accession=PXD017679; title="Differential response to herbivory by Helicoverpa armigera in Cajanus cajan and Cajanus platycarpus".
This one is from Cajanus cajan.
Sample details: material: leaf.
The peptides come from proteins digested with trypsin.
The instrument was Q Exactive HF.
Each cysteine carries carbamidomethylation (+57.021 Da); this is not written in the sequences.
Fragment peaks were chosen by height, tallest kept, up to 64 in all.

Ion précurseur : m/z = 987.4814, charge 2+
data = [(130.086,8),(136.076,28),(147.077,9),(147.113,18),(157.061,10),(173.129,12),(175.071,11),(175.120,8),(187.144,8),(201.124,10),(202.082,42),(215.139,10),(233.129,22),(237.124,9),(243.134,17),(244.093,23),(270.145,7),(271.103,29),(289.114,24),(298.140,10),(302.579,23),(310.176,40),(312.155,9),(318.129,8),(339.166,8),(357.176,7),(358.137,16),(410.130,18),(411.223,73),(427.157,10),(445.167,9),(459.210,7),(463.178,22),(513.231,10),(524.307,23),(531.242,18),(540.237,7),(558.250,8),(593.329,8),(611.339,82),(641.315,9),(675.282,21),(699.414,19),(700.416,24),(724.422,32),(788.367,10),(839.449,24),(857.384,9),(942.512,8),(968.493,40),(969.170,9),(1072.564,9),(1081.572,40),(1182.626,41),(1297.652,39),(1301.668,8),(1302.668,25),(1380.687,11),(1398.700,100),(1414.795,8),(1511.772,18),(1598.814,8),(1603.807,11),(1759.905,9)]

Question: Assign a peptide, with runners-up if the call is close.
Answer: SSSNSLTDTLEDISITYK
Assignment confidence: 99%

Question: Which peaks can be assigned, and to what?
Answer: 130.086 y1-NH3, 136.076 Y immonium, 147.077 a2, 147.113 y1, 157.061 b2-H2O, 173.129 internal SL-CO, 175.071 b2, 187.144 internal LT-CO, 201.124 internal SL, 202.082 internal SN, 215.139 internal LT, 243.134 internal LE, 244.093 b3-H2O, 271.103 internal SSN-H2O, 289.114 internal SSN, 310.176 y2, 318.129 internal TDT, 358.137 b4-H2O, 411.223 y3, 445.167 b5-H2O, 459.210 internal DTLE, 463.178 b5, 524.307 y4, 558.250 b6-H2O, 593.329 y5-H2O, 611.339 y5, 724.422 y6, 839.449 y7, 968.493 y8, 1081.572 y9, 1182.626 y10, 1297.652 y11, 1380.687 y12-H2O, 1398.700 y12, 1511.772 y13, 1598.814 y14

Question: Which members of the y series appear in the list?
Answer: y1, y2, y3, y4, y5, y6, y7, y8, y9, y10, y11, y12, y13 and y14.

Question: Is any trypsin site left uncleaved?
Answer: No missed sites.

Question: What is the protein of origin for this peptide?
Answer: ABC transporter D family member 2 (KK1_035301, A0A151RL95), residues 188 to 205.

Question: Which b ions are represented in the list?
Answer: b2 and b5.